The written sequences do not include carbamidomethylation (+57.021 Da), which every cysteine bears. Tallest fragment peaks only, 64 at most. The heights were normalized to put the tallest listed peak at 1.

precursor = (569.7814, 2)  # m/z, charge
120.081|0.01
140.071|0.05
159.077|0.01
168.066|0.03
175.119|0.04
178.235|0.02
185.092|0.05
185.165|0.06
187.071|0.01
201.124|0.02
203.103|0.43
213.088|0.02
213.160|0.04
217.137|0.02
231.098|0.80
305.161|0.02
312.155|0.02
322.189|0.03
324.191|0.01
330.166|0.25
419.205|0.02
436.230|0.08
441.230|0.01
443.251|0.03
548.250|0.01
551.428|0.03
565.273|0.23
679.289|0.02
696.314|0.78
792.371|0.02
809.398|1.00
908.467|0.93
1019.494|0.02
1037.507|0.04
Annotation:
F immonium: 120.081
y1: 175.119
internal VL-28: 185.165
a2: 203.103
b2-18: 213.088
internal VL: 213.160
b2: 231.098
y2-17: 305.161
b3-18: 312.155
y2: 322.189
b3: 330.166
y3-17: 419.205
y3: 436.230
b4: 443.251
y4-17: 548.250
y4: 565.273
y5-17: 679.289
y5: 696.314
y6-17: 792.371
y6: 809.398
y7: 908.467
y8-18: 1019.494
y8: 1037.507
Match: TEVLMENFR (confident, 99%)
Modified residues: none; Molecular formula: C49H79N13O16S; Theoretical neutral mass: 1137.5488 Da; Precursor error: -0.5 ppm; Intensity explained: 95%; Order not fixed by the main ion series: none

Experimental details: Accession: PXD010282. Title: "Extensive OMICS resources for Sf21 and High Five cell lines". Species in the dataset: Spodoptera frugiperda and Trichoplusia ni. Sample conditions: strain: High Five; material: cells; extract: tryptic peptides, high pH reversed-phase prefractionated; method: MaxQuant Andromeda peak list, HCD FTMS. Enzyme used for proteolysis: trypsin. Multiply charged fragments may be listed at their singly charged m/z, since the data were charge-deconvoluted.